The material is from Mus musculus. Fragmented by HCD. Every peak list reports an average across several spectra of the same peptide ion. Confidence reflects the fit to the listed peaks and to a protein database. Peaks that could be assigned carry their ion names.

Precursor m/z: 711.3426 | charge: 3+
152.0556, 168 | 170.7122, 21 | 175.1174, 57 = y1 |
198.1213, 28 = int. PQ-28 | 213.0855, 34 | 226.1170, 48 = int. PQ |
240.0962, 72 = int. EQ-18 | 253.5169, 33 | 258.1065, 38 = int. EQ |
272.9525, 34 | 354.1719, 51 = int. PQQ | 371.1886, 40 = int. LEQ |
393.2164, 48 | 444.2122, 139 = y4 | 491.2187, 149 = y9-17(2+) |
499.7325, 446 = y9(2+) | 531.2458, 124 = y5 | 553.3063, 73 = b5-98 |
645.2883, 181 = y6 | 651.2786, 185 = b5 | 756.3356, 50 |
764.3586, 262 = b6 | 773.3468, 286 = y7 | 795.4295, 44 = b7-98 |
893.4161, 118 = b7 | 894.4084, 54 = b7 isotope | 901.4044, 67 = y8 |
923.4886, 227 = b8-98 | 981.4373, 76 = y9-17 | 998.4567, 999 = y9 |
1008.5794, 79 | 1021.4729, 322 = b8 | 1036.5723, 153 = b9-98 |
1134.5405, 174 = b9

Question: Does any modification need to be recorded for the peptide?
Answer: Yes, as follows: phosphorylation on S3.

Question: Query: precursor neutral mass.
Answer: The expression (m/z − 1.00728) × 3 evaluates to 2131.006 Da.

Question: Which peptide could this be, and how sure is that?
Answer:
1. RVS(ph)EVLEQLPQQNSPGDR (confidence 99%)

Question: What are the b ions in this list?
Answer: b5, b6, b7, b8 and b9.

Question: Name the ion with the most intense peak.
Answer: m/z 998.4567 represents y9, namely the last 9 residues (PQQNSPGDR), charge 1+.

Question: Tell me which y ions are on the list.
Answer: y1, y4, y5, y6, y7, y8 and y9.

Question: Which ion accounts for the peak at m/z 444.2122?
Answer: The ion y4 gives the peak at m/z 444.2122; it corresponds to the last 4 residues (PGDR), charge 1+.